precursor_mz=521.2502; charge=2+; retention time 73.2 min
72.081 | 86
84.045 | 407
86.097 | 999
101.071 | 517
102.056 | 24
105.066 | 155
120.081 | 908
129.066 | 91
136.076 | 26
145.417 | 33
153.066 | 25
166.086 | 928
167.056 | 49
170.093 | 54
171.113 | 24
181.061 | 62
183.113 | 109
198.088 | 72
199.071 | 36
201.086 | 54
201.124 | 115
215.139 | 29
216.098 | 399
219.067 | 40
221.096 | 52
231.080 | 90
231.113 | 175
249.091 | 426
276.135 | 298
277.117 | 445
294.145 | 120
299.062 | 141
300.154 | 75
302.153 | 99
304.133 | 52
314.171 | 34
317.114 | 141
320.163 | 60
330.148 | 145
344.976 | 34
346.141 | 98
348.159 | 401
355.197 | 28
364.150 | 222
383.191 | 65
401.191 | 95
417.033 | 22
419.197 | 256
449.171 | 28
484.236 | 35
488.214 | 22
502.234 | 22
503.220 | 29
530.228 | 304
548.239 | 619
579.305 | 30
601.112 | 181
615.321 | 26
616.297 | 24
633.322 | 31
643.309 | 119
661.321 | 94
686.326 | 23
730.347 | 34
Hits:
  M[+15.9949]TVAEISQF (near certain, 99%)
PTMs: oxidation on M1 | Chemical formula: C45H72N10O16S | Explained intensity: 81% | Backbone bonds with an ion: 7 of 8 | Protein's organism: Homo sapiens
Marked peaks: imm. L/I (86.097), y1 (166.086), imm. F (120.081), b5 (548.239), imm. Q (101.071), y2-NH3 (277.117), b2 (249.091), imm. E-H2O (84.045), b3 (348.159), internal-SQ (216.098), b5-H2O (530.228), y2-H2O (276.135), b4 (419.197), y3-NH3 (364.150), b3-H2O (330.148), y2 (294.145), b6-H2O (643.309), internal-TV (201.124), internal-TV-H2O (183.113), b6 (661.321), b2-H2O (231.080), imm. V (72.081), internal-VAE (300.154), internal-SQ-H2O (198.088), a3 (320.163), internal-AE (201.086), a2 (221.096), internal-AEI (314.171), b7-H2O (730.347), b4-CH4SO (355.197), internal-VA (171.113), imm. E (102.056)

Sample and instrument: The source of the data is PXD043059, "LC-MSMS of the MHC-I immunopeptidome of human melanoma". Derived from Homo sapiens. Sample details: extract: MHC class I immunoprecipitated peptides. Protease treatment was omitted before the peptides were measured. Recorded on orbitrap.